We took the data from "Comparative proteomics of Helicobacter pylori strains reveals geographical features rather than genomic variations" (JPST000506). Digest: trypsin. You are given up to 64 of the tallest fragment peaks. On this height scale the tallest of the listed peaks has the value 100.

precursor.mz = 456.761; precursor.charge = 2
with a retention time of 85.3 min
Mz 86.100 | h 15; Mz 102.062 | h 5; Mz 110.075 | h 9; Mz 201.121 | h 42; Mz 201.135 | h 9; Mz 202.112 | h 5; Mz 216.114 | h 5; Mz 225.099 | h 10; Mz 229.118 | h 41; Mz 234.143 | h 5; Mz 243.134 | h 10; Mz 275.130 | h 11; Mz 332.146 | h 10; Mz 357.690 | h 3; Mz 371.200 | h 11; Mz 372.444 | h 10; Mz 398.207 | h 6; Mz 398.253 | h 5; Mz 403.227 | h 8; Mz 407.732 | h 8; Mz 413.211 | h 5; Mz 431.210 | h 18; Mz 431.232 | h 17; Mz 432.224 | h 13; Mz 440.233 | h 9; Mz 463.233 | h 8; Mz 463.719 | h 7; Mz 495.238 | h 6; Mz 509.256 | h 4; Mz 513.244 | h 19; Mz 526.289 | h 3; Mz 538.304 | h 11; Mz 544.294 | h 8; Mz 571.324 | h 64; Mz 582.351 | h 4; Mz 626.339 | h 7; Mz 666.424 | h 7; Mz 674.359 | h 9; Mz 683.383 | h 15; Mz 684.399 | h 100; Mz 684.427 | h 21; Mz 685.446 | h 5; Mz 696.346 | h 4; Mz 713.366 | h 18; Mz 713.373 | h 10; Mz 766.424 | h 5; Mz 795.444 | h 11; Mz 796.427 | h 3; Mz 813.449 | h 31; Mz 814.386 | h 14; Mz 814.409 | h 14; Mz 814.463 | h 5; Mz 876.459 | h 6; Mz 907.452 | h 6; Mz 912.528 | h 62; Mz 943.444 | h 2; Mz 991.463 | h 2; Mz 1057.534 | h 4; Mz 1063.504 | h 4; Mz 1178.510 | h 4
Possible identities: {"VEIISHSK": "firm"}
PTMs: none; Theoretical neutral mass: 911.5076 Da; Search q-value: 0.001; Protein match: tRNA-2-methylthio-N(6)-dimethylallyladenosine synthase (miaB, P56131); Position in protein: 420-427; Order not shown by the fragments: I4-S5
Fragment ions:
Mz 86.100 | h 15 | ann unknown; Mz 102.062 | h 5 | ann unknown; Mz 110.075 | h 9 | ann unknown; Mz 201.121 | h 42 | ann a2; Mz 201.135 | h 9 | ann unknown; Mz 202.112 | h 5 | ann unknown; Mz 216.114 | h 5 | ann unknown; Mz 225.099 | h 10 | ann int SH; Mz 229.118 | h 41 | ann b2; Mz 234.143 | h 5 | ann y2; Mz 243.134 | h 10 | ann int EI; Mz 275.130 | h 11 | ann unknown; Mz 332.146 | h 10 | ann unknown; Mz 357.690 | h 3 | ann unknown; Mz 371.200 | h 11 | ann y3; Mz 372.444 | h 10 | ann unknown; Mz 398.207 | h 6 | ann unknown; Mz 398.253 | h 5 | ann unknown; Mz 403.227 | h 8 | ann unknown; Mz 407.732 | h 8 | ann unknown; Mz 413.211 | h 5 | ann unknown; Mz 431.210 | h 18 | ann unknown; Mz 431.232 | h 17 | ann unknown; Mz 432.224 | h 13 | ann unknown; Mz 440.233 | h 9 | ann y4-H2O; Mz 463.233 | h 8 | ann unknown; Mz 463.719 | h 7 | ann unknown; Mz 495.238 | h 6 | ann unknown; Mz 509.256 | h 4 | ann unknown; Mz 513.244 | h 19 | ann unknown; Mz 526.289 | h 3 | ann unknown; Mz 538.304 | h 11 | ann unknown; Mz 544.294 | h 8 | ann unknown; Mz 571.324 | h 64 | ann y5; Mz 582.351 | h 4 | ann unknown; Mz 626.339 | h 7 | ann unknown; Mz 666.424 | h 7 | ann unknown; Mz 674.359 | h 9 | ann unknown; Mz 683.383 | h 15 | ann unknown; Mz 684.399 | h 100 | ann y6; Mz 684.427 | h 21 | ann unknown; Mz 685.446 | h 5 | ann unknown; Mz 696.346 | h 4 | ann unknown; Mz 713.366 | h 18 | ann unknown; Mz 713.373 | h 10 | ann unknown; Mz 766.424 | h 5 | ann b7; Mz 795.444 | h 11 | ann y7-H2O; Mz 796.427 | h 3 | ann y7-NH3; Mz 813.449 | h 31 | ann y7; Mz 814.386 | h 14 | ann unknown; Mz 814.409 | h 14 | ann unknown; Mz 814.463 | h 5 | ann unknown; Mz 876.459 | h 6 | ann unknown; Mz 907.452 | h 6 | ann unknown; Mz 912.528 | h 62 | ann unknown; Mz 943.444 | h 2 | ann unknown; Mz 991.463 | h 2 | ann unknown; Mz 1057.534 | h 4 | ann unknown; Mz 1063.504 | h 4 | ann unknown; Mz 1178.510 | h 4 | ann unknown